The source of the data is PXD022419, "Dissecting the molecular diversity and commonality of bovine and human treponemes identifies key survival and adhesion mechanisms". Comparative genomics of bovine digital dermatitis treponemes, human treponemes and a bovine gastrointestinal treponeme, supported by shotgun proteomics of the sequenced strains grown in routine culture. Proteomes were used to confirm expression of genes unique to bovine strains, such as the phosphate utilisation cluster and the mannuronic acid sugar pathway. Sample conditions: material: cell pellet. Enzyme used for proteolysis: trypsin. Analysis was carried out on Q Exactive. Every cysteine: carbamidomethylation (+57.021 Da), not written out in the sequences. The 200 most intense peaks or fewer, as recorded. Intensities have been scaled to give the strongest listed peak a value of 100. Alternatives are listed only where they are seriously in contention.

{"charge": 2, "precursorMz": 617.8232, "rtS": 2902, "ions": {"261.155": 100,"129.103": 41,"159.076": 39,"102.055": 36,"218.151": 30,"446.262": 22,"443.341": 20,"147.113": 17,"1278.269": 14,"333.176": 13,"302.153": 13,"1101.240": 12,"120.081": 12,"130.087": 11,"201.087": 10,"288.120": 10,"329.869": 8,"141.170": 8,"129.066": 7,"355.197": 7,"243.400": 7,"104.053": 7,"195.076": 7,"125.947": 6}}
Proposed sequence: SAETGLMVLDAK
Assignment confidence: confident, 99%
Bond coverage: 6 of 11
Measured neutral mass: 1233.632 Da
Ion assignments: 147.113 y1 +K, 218.151 y2 +A, 333.176 y3 +D, 446.262 y4 +L, 159.076 b2 +SA, 288.120 b3 +E, 129.103 y1-H2O, 130.087 y1-NH3, 302.153 internal GLM, 102.055 E immonium, 104.053 M immonium